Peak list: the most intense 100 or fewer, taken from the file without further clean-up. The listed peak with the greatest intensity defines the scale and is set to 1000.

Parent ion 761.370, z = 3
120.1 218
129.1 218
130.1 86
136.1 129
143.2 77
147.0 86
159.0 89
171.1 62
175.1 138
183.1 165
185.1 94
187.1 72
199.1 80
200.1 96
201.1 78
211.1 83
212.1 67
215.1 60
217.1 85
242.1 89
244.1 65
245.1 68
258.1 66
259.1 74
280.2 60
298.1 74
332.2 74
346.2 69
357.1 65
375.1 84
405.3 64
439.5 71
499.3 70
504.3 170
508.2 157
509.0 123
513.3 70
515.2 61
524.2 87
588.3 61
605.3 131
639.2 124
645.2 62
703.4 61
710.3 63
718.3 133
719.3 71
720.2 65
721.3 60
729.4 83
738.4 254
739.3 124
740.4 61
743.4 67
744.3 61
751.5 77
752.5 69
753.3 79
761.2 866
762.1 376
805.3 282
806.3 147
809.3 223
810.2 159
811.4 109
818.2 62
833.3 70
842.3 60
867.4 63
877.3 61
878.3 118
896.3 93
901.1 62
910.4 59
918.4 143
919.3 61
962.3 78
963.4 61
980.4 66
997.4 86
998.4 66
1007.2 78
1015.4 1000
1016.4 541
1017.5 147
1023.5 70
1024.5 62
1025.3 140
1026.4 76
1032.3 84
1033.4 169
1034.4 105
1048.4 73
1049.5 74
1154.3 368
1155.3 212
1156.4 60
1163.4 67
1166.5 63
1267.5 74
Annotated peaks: y9 1015.4, y9+i 1016.4, b10 1154.3, y7 805.3, b6 738.4, b7 809.3, b10+i 1155.3, y4 or b9-H2O^2 504.3, y9^2 508.2, y7+i 806.3, y8 918.4, b9 1025.3, y1 175.1, y6 718.3, y5 605.3, b5 639.2, b8-H2O 878.3, b8 896.3, b4 524.2, a9 or y9-H2O 997.4, y3 375.1, b9+i 1026.4, b11 1267.5, y6+i 719.3, y3-H2O 357.1, a6 710.3, y8+i 919.3
Call: NTH[Carbamidomethyl]NDVASEEIPLSLTEAER
Confidence: 65%
Not ruled out: NTHND[Carbamidomethyl]VASEEIPLSLTEAER - 5%
Observed mass: 2281.088 Da

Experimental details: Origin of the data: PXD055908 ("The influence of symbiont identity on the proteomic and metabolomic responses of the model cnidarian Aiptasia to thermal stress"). The sample material stems from Exaiptasia diaphana. Digestion protease: trypsin. The instrument in this experiment was Orbitrap Fusion Lumos; ions were fragmented by HCD. Fragments were measured at unit resolution, so match them within 0.5 m/z.